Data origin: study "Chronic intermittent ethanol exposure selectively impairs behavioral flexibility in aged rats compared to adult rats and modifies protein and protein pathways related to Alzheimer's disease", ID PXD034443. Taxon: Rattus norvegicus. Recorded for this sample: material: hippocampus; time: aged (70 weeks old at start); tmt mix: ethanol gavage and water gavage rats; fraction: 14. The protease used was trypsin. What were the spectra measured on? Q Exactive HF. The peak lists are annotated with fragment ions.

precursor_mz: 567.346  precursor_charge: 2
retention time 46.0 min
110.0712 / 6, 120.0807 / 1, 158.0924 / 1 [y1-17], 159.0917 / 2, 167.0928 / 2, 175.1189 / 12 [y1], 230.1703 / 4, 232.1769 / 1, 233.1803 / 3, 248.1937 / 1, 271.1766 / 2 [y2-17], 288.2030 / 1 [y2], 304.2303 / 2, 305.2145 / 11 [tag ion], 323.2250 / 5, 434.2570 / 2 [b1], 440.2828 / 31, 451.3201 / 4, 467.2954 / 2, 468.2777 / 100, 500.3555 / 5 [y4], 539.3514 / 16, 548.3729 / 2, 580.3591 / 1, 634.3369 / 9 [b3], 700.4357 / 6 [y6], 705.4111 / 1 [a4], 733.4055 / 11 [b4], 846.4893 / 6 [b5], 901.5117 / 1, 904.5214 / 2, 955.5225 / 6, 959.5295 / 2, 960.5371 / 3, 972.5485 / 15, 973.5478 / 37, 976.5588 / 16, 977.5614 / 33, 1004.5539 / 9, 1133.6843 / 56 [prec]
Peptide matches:
1. (tmtpro)-EAEVIIR	highly likely
Calculated mass: 1132.6777 Da; Intensity explained: 29%; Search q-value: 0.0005